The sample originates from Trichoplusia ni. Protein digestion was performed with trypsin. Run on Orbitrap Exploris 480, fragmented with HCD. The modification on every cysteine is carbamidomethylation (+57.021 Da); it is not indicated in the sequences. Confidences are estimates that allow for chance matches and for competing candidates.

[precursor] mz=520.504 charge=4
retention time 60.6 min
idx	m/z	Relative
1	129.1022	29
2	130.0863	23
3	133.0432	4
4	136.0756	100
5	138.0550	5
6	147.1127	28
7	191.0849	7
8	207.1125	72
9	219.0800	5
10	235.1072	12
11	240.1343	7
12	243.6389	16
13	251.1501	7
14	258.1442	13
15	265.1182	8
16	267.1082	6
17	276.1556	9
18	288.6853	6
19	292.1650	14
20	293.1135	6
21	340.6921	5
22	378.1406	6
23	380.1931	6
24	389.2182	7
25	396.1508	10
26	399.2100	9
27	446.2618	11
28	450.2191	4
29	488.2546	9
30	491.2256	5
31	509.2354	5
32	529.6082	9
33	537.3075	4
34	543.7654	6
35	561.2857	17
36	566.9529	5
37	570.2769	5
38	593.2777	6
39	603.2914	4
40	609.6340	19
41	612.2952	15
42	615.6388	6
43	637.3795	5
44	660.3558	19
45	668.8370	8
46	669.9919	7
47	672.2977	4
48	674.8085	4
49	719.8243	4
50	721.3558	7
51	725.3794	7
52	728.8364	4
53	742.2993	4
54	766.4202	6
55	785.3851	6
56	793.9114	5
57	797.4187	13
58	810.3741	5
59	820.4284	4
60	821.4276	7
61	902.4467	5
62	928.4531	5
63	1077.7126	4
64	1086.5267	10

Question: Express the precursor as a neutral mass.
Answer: M = (m/z − 1.00728) × 4 = 2077.987 Da.

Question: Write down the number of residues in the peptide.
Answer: Number of residues: 18.

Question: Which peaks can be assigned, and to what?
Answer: y1 at 147.11, y2 at 276.16, y4 at 446.26, y5 at 561.29, y6 at 660.36, y7 at 797.42, y7++ at 399.21, y8 at 928.45, y10 at 1086.53, y10++ at 543.77, y11++ at 612.30, y12++ at 668.84, y13++ at 725.38, y14++ at 793.91, y14+++ at 529.61, y16+++ at 615.64, y17+++ at 669.99, b2 at 235.11, y1-H2O at 129.10, y1-NH3 at 130.09, y2-H2O at 258.14, y11-H2O++ at 603.29, a2 at 207.11, int HL at 251.15, int YE-CO at 265.12, int EH at 267.11, int YE at 293.11, int EEH-H2O at 378.14, int EHL at 380.19, int EEH at 396.15, int EEHL at 509.24, imm Y at 136.08

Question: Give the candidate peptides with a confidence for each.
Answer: AYEEHLIHSAMHVDGIEK (99%)

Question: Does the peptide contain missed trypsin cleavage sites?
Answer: No, none.

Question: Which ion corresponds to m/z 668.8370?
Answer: The signal at m/z 668.8370 is annotated y12++: the last 12 residues (IHSAMHVDGIEK), charge 2+.